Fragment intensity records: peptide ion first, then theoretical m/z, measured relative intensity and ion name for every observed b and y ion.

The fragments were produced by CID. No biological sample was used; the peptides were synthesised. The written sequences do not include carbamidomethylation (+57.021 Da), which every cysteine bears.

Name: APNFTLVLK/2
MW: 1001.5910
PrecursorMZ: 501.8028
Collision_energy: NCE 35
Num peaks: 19
147.113 9 y1
169.097 36 b2
260.197 49 y2
283.140 14 b3
287.202 1 y5 2+
359.265 49 y3
360.736 3 y6 2+
417.758 83 y7 2+
430.208 48 b4
466.284 999 y8 2+
472.349 44 y4
531.256 13 b5
573.397 200 y5
644.340 22 b6
720.465 154 y6
743.409 42 b7
834.508 386 y7
856.493 49 b8
931.561 20 y8

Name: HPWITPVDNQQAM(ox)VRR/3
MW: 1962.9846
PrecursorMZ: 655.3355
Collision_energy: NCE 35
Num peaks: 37
211.103 2 b3 2+
235.119 150 b2
267.645 1 b4 2+
289.166 1 y4 2+
318.169 1 b5 2+
331.220 3 y2
366.695 3 b6 2+
388.713 3 y6 2+
416.229 3 b7 2+
421.198 5 b3
430.288 7 y3
509.764 413 y8 2+
534.282 8 b4
567.278 12 y9 2+
577.324 21 y4
594.793 8 b10 2+
635.330 17 b5
648.361 8 y5
665.338 46 y11 2+
694.341 5 b12 2+
715.862 103 y12 2+
732.383 3 b6
772.404 269 y13 2+
776.420 5 y6
817.393 5 b14 2+
831.451 4 b7
865.444 999 y14 2+
895.444 27 b15 2+
904.478 14 y7
913.970 186 y15 2+
946.478 26 b8
1018.521 6 y8
1060.521 2 b9
1133.548 1 y9
1188.580 1 b10
1387.675 1 b12
1534.711 1 b13

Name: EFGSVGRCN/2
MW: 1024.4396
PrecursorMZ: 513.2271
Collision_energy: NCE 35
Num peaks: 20
277.118 45 b2
293.091 72 y2
303.145 22 y5 2+
334.140 8 b3
346.661 34 y6 2+
367.185 4 b7 2+
375.172 119 y7 2+
421.172 25 b4
447.200 40 b8 2+
448.706 19 y8 2+
449.193 78 y3
506.214 999 y4
520.240 4 b5
577.262 5 b6
605.282 248 y5
692.314 42 y6
733.363 32 b7
749.336 164 y7
893.393 17 b8
896.404 2 y8

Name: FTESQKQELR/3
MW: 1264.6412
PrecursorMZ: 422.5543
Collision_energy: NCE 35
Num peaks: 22
175.119 12 y1
209.126 1 y3 2+
249.123 181 b2
273.156 12 y4 2+
288.203 100 y2
337.203 22 y5 2+
361.179 11 b6 2+
378.166 12 b3
401.233 28 y6 2+
444.749 236 y7 2+
465.198 5 b4
489.730 40 b8 2+
509.270 999 y8 2+
545.304 53 y4
546.272 21 b9 2+
559.794 793 y9 2+
593.257 13 b5
673.399 10 y5
721.352 10 b6
801.458 1 y6
849.410 2 b7
888.490 1 y7

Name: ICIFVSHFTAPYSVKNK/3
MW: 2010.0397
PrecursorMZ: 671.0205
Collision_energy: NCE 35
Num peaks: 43
195.129 1 y3 2+
261.156 25 y2
274.122 170 b2
288.179 6 y5 2+
387.206 61 b3
389.251 22 y3
418.237 149 y7 2+
429.221 25 b7 2+
453.756 49 y8 2+
488.319 44 y4
504.280 10 y9 2+
534.274 18 b4
553.279 20 b9 2+
575.351 67 y5
577.814 24 y10 2+
588.797 36 b10 2+
633.343 108 b5
637.324 15 b11 2+
646.343 46 y11 2+
689.859 92 y12 2+
720.375 13 b6
738.414 28 y6
739.394 134 y13 2+
762.371 5 b13 2+
811.905 10 b14 2+
812.928 467 y14 2+
835.467 171 y7
857.434 25 b7
869.470 999 y15 2+
875.953 16 b15 2+
906.504 45 y8
932.974 29 b16 2+
949.485 213 y16 2+
1004.502 9 b8
1007.552 36 y9
1105.550 20 b9
1154.620 15 y10
1176.587 53 b10
1291.679 1 y11
1436.703 2 b12
1477.780 3 y13
1622.804 2 b14
1624.848 2 y14

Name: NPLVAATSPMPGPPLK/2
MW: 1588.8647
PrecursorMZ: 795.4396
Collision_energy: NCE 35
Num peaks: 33
260.197 5 y2
325.187 68 b3
357.250 6 y3
424.255 106 b4
454.302 50 y4
462.255 6 y9 2+
495.293 90 b5
511.324 17 y5
512.778 7 y10 2+
548.297 6 y11 2+
566.330 135 b6
608.377 999 y6
633.350 12 y13 2+
667.377 233 b7
689.892 17 y14 2+
738.418 52 y15 2+
739.417 27 y7
754.409 179 b8
836.470 589 y8
851.462 16 b9
923.502 481 y9
982.503 583 b10
1024.550 296 y10
1079.555 14 b11
1095.587 206 y11
1136.577 46 b12
1166.624 305 y12
1233.630 7 b13
1265.692 68 y13
1330.682 2 b14
1378.776 5 y14
1443.766 70 b15
1475.829 1 y15

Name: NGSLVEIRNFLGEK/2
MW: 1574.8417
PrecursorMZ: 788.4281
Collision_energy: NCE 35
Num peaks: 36
259.104 65 b3
276.155 53 y2
333.177 400 y3
372.188 66 b4
432.240 13 y7 2+
435.246 5 b8 2+
446.261 218 y4
471.256 102 b5
488.782 71 y8 2+
492.267 33 b9 2+
553.304 73 y9 2+
565.801 147 b10 2+
593.329 166 y5
600.299 104 b6
602.838 144 y10 2+
622.343 28 b11 2+
650.854 53 b12 2+
659.380 424 y11 2+
702.896 310 y12 2+
707.372 258 y6
713.383 67 b7
715.375 118 b13 2+
731.407 549 y13 2+
863.473 557 y7
869.484 269 b8
976.557 855 y8
983.527 210 b9
1105.600 999 y9
1130.595 364 b10
1204.668 615 y10
1243.679 993 b11
1300.701 315 b12
1317.753 174 y11
1404.785 34 y12
1429.743 591 b13
1461.806 2 y13

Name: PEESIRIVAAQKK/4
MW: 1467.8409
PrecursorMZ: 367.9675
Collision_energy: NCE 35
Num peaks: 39
138.108 4 y2 2+
147.113 110 y1
182.452 4 y5 3+
202.137 23 y3 2+
215.475 7 y6 3+
227.103 197 b2
237.655 156 y4 2+
253.169 31 y7 3+
273.174 143 y5 2+
275.208 139 y2
305.203 48 y8 3+
322.708 44 y6 2+
342.898 54 y9 3+
356.145 153 b3
356.685 414 b6 2+
371.908 59 y10 3+
379.250 35 y7 2+
403.266 282 y3
413.227 999 b7 2+
414.922 139 y11 3+
443.177 69 b4
457.301 236 y8 2+
457.937 195 y12 3+
462.761 660 b8 2+
474.303 423 y4
498.280 647 b9 2+
513.843 60 y9 2+
533.798 203 b10 2+
545.341 595 y5
556.261 12 b5
557.359 419 y10 2+
644.409 65 y6
686.401 1 y12 2+
712.362 68 b6
757.493 8 y7
825.446 60 b7
924.515 7 b8
995.552 1 b9
1066.589 1 b10

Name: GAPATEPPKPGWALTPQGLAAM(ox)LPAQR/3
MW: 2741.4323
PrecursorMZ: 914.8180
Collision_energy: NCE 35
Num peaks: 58
297.156 7 b4
303.178 10 y2
366.197 1 y6 2+
374.215 10 y3
398.203 11 b5
401.716 2 y7 2+
425.227 3 b9 2+
437.234 8 y8 2+
471.267 541 y4
493.776 4 y9 2+
502.264 2 b11 2+
522.287 8 y10 2+
527.246 138 b6
584.352 192 y5
586.316 10 y11 2+
595.304 12 b12 2+
624.299 9 b7
630.822 17 b13 2+
634.843 999 y12 2+
685.366 200 y13 2+
687.364 82 b14 2+
721.352 41 b8
731.387 229 y6
737.888 550 b15 2+
741.909 37 y14 2+
777.427 54 y15 2+
786.414 36 b16 2+
802.424 378 y7
849.446 41 b9
850.444 101 b17 2+
870.467 27 y16 2+
873.461 397 y8
878.954 48 b18 2+
898.977 8 y17 2+
946.499 5 b10
947.504 23 y18 2+
971.015 349 b20 2+
986.545 65 y9
1011.551 8 y19 2+
1043.567 176 y10
1080.051 334 b22 2+
1171.625 39 y11
1173.125 53 y22 2+
1185.120 14 b24 2+
1189.600 20 b12
1260.637 49 b13
1268.678 621 y12
1307.694 2 y25 2+
1369.726 56 y13
1373.721 91 b14
1474.769 358 b15
1482.810 6 y14
1553.847 3 y15
1571.822 3 b16
1699.880 5 b17
1739.926 1 y16
1756.902 1 b18
1869.986 5 b19

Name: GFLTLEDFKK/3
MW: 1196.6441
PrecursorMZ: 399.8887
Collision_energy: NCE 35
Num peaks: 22
138.108 1 y2 2+
147.113 20 y1
205.097 898 b2
211.642 109 y3 2+
269.155 46 y4 2+
275.208 8 y2
318.181 237 b3
333.676 33 y5 2+
390.219 202 y6 2+
419.229 61 b4
422.276 18 y3
440.742 999 y7 2+
526.277 12 b9 2+
532.313 13 b5
537.303 36 y4
570.819 21 y9 2+
661.356 5 b6
666.346 37 y5
776.383 9 b7
779.430 34 y6
880.477 3 y7
923.451 1 b8